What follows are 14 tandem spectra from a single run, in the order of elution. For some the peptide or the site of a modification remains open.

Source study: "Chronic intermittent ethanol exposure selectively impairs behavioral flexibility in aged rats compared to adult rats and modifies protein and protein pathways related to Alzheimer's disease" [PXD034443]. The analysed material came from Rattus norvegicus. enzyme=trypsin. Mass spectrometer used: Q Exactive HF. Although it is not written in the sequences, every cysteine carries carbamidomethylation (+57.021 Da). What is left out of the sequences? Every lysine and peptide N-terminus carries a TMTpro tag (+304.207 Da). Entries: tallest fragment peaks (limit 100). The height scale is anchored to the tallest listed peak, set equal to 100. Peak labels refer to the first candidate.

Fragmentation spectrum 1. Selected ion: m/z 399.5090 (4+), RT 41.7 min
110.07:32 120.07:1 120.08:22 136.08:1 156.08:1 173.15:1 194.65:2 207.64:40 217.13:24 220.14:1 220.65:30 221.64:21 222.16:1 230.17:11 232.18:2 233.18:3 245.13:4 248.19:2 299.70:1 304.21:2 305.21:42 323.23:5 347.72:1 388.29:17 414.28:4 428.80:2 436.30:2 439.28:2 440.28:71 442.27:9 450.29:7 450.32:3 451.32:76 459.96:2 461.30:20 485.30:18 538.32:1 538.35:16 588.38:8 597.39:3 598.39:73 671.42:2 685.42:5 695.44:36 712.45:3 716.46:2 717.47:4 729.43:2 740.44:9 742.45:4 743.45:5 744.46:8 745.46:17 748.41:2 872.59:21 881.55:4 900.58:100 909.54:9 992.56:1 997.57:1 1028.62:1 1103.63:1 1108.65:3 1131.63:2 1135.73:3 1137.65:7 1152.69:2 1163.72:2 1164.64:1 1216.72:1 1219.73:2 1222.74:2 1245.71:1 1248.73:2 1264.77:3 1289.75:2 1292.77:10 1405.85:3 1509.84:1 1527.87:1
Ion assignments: no assignments
Ranking: no peptide assigned

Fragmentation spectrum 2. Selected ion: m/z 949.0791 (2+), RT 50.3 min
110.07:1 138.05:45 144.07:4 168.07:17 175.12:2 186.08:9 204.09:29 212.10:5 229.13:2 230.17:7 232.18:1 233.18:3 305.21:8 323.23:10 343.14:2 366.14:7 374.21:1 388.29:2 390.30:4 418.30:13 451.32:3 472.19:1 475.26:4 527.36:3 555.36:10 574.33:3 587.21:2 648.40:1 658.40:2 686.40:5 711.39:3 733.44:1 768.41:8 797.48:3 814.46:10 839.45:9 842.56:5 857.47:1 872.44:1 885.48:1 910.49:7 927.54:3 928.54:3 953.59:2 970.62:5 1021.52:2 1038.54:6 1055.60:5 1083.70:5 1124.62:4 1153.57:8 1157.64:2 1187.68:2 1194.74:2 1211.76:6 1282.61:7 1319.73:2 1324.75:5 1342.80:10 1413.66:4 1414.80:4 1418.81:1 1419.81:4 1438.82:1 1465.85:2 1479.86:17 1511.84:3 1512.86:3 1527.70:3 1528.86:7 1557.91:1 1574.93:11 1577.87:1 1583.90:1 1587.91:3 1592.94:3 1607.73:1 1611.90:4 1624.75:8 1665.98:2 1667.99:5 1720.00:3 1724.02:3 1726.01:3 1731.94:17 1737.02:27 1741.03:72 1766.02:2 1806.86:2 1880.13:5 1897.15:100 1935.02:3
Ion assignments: no assignments
Ranking: no peptide assigned

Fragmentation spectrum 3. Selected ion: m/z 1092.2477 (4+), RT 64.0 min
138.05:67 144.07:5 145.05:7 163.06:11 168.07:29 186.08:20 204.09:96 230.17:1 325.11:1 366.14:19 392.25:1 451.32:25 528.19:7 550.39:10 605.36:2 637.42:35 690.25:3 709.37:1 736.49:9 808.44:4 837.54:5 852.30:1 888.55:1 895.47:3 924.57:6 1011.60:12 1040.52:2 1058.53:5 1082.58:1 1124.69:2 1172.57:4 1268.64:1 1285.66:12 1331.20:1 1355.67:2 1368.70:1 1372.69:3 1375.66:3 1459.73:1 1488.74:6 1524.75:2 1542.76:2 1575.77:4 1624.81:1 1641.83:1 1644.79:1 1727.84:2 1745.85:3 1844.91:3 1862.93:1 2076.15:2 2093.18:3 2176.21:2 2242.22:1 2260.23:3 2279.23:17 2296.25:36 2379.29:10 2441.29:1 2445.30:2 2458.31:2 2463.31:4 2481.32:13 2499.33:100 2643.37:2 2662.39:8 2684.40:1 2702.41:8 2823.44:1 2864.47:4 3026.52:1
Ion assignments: no assignments
Ranking: no reliable match

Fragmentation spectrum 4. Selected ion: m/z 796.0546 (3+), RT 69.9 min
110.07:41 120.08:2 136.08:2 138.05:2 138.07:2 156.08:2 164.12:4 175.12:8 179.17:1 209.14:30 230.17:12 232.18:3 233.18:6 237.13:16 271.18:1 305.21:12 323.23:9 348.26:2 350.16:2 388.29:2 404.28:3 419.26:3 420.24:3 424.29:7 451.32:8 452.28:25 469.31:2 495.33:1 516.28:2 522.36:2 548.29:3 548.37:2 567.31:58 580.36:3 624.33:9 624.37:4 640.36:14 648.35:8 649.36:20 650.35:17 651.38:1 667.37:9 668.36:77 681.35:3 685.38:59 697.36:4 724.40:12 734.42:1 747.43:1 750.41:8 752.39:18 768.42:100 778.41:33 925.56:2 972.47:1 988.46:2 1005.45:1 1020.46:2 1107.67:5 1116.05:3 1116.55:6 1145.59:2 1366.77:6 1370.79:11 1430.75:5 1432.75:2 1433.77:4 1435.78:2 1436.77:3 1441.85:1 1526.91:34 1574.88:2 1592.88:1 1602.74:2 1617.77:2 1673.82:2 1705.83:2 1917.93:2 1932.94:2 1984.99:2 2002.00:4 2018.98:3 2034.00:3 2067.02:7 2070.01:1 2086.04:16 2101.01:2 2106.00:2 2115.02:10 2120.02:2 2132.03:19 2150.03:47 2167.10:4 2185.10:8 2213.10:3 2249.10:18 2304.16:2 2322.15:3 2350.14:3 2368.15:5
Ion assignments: no assignments
Ranking: unassigned

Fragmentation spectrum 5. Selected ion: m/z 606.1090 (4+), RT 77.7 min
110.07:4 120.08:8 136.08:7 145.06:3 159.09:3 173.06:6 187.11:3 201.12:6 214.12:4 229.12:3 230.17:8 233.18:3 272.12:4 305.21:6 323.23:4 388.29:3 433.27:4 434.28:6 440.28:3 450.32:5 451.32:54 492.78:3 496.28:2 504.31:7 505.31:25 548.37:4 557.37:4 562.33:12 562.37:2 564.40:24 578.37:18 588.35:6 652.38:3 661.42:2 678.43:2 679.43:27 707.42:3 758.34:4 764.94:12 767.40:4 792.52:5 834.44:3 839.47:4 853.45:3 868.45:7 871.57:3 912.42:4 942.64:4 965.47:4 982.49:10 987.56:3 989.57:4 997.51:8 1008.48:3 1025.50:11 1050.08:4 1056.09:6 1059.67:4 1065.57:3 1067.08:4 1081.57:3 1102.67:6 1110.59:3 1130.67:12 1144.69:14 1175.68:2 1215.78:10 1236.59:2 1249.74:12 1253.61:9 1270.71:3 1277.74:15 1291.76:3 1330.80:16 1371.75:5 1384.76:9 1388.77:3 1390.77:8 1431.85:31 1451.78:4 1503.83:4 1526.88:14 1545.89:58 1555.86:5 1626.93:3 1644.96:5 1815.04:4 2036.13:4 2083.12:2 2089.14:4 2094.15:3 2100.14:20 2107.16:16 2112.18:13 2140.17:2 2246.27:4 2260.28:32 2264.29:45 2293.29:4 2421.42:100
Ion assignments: no assignments
Ranking: no peptide assigned

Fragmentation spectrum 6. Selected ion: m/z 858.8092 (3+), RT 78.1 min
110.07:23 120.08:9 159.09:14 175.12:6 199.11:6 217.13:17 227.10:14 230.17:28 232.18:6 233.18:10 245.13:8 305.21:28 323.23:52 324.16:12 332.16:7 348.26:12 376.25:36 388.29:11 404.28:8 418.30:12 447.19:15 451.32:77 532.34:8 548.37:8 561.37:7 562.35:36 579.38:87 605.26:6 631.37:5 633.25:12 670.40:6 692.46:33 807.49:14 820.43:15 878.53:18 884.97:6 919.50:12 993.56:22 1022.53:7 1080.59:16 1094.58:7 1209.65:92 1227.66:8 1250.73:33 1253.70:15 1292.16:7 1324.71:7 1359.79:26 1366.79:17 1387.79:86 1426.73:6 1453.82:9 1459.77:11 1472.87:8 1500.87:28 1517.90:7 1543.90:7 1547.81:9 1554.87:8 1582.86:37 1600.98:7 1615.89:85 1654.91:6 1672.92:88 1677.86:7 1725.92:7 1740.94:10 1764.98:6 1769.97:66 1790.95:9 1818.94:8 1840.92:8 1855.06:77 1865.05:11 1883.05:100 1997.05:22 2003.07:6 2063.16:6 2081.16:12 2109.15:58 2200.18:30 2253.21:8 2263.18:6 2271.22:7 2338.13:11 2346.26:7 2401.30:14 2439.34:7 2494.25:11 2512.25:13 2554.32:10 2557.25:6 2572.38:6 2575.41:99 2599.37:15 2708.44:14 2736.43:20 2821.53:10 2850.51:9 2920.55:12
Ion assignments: no assignments
Ranking: unidentified

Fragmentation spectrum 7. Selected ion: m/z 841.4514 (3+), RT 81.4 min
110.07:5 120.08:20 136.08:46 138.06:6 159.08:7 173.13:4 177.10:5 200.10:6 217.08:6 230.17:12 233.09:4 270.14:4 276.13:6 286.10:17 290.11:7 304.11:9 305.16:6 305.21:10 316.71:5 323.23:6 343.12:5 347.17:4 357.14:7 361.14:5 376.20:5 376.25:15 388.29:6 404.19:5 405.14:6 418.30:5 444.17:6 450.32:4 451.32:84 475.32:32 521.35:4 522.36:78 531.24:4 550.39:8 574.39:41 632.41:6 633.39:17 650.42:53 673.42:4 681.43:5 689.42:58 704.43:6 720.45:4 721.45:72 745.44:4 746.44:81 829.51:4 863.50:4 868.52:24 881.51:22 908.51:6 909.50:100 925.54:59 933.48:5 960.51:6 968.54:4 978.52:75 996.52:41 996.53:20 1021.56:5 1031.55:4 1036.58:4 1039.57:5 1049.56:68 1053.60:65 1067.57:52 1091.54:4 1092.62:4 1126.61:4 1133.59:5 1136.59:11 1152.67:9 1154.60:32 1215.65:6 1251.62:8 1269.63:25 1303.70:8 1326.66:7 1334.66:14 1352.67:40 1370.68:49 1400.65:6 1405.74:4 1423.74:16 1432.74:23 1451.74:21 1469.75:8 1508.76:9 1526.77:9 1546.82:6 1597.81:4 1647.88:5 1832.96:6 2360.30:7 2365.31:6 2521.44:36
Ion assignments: no assignments
Ranking: none found

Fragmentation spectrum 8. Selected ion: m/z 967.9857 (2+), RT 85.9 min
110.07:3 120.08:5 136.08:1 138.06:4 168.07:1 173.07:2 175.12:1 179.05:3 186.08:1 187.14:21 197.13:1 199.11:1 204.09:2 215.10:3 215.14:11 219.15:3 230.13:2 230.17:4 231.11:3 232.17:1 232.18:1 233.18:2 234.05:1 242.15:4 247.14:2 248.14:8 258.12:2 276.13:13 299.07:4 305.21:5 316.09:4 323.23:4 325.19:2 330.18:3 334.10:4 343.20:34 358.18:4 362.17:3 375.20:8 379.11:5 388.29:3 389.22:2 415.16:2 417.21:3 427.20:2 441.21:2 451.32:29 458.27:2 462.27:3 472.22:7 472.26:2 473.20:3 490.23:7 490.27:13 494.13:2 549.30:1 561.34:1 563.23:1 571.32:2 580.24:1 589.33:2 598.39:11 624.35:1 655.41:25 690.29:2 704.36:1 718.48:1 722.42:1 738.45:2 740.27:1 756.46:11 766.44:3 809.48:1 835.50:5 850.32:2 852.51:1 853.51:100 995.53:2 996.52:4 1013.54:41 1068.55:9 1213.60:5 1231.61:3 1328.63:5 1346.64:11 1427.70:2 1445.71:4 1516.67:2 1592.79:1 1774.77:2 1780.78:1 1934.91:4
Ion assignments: no assignments
Ranking: no confident match

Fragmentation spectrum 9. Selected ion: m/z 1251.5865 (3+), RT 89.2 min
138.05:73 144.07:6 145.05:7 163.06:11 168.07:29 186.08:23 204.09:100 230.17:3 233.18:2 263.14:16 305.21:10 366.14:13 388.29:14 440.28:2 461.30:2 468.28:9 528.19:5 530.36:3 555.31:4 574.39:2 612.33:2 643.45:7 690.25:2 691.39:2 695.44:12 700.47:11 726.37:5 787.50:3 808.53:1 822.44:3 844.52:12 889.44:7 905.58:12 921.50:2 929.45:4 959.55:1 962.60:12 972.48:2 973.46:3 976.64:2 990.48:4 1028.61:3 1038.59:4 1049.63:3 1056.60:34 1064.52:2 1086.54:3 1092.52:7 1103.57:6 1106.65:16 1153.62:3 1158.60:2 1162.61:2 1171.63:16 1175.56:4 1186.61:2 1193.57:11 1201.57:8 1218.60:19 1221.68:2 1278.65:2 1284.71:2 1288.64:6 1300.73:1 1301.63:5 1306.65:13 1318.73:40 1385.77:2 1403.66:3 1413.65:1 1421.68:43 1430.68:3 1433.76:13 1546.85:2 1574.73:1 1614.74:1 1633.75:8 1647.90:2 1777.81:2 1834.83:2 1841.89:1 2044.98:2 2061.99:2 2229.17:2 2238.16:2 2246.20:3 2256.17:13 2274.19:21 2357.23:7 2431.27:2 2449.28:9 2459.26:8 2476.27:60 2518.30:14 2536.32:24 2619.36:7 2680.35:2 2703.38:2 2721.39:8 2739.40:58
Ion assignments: no assignments
Ranking: no peptide assigned

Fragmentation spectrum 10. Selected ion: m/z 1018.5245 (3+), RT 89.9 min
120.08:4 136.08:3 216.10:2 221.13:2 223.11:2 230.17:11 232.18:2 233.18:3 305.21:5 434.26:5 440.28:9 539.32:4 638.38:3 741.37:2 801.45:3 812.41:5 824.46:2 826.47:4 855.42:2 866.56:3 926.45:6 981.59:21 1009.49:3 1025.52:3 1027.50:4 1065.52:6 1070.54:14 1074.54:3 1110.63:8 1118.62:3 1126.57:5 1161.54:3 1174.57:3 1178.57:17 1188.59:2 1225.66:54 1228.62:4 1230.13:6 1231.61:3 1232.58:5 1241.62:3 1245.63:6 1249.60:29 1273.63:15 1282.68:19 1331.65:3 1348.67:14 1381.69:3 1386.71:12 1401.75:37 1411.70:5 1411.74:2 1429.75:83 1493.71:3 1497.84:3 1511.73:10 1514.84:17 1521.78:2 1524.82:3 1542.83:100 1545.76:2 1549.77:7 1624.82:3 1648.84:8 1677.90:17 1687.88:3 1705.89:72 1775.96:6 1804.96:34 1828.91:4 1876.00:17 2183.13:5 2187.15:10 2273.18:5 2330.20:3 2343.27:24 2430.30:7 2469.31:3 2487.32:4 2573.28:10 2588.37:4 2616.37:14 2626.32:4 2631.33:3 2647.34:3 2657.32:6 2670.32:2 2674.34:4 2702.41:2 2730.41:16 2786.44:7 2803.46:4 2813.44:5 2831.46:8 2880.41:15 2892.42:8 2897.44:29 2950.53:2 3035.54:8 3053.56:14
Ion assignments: no assignments
Ranking: none found

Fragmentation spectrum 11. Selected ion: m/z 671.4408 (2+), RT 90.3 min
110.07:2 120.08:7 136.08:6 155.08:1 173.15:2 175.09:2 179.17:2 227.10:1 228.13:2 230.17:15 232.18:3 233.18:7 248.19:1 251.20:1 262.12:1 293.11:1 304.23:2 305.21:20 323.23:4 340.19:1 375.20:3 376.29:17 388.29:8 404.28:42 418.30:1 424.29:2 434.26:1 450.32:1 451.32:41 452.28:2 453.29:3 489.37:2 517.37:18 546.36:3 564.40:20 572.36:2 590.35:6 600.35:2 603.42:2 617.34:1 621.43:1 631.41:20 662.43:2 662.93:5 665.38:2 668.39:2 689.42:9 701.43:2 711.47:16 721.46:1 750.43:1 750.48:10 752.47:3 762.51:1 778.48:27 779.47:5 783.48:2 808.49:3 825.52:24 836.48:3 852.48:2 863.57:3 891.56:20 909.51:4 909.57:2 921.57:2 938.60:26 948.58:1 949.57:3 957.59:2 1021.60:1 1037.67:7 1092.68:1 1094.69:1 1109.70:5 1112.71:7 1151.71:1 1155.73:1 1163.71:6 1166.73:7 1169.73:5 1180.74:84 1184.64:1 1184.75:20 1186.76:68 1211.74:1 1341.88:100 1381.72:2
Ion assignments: no assignments
Ranking: no reliable match

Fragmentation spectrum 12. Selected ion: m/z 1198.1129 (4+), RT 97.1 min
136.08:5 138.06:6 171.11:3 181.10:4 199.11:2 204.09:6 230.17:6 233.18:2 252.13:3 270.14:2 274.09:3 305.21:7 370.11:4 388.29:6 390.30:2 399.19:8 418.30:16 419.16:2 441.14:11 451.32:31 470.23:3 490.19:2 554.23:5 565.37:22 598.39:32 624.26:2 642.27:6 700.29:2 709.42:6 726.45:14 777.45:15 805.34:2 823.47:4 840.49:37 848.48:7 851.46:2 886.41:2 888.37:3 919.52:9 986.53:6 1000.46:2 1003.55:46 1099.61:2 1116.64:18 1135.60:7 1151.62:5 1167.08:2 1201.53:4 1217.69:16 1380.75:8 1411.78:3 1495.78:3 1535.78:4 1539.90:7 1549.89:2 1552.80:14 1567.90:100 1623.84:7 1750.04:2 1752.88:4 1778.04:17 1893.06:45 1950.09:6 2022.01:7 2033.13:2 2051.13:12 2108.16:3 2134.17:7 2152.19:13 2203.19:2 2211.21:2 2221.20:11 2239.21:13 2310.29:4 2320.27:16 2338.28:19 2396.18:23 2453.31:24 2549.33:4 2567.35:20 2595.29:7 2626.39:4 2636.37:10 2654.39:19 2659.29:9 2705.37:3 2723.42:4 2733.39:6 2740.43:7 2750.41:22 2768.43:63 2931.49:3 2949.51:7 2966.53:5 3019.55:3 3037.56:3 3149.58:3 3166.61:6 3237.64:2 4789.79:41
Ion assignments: no assignments
Ranking: no reliable match

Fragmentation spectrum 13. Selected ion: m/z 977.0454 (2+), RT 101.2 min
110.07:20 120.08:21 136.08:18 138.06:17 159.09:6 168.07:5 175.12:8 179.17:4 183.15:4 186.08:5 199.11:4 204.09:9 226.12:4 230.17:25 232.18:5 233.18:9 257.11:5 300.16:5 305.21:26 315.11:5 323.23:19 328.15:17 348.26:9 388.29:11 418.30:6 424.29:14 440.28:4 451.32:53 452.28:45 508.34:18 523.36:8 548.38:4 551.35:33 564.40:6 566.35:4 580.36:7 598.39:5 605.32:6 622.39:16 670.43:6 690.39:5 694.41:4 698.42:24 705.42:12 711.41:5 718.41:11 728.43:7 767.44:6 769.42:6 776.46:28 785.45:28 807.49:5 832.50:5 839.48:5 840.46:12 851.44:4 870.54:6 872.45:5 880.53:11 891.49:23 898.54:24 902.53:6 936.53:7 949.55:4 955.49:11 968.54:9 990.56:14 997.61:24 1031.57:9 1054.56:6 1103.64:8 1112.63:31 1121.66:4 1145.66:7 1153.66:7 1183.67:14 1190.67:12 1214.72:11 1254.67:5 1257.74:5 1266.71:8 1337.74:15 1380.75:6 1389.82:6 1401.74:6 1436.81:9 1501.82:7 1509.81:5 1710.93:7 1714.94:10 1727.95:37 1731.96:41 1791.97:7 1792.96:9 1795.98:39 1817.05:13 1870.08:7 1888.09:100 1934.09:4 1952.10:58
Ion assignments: no assignments
Ranking: unidentified

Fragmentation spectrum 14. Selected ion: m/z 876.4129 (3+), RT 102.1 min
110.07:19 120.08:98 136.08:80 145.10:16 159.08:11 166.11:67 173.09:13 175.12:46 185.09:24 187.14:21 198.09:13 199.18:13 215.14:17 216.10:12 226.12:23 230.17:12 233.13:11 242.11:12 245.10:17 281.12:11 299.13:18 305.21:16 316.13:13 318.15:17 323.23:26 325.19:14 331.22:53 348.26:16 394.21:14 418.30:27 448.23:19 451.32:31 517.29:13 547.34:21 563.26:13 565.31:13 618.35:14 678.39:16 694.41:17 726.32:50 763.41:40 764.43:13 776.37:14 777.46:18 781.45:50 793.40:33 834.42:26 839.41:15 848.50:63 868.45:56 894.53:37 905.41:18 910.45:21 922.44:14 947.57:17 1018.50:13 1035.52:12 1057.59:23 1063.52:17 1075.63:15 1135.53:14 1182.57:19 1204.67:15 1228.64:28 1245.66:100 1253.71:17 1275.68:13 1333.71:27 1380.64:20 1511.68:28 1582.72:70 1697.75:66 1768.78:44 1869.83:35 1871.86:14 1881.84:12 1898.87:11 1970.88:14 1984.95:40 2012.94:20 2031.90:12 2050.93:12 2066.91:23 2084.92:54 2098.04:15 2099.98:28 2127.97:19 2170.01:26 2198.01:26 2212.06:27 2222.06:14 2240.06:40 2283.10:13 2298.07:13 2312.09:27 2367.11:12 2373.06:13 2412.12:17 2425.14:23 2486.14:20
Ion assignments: no assignments
Ranking: no confident match
Part of the spectrum fits: QGQYSPM[Oxidation]AIEEQVAVIYAGVR, charge 3, m/z 877.13; its peaks: y1+ 175.12, y5+ 565.31, b3+ 618.35, y6+ 678.39, y7+ 777.46, y8+ 848.50, b5+ 868.45, y9+ 947.57, y10+ 1075.63, y11+ 1204.67, y12+ 1333.71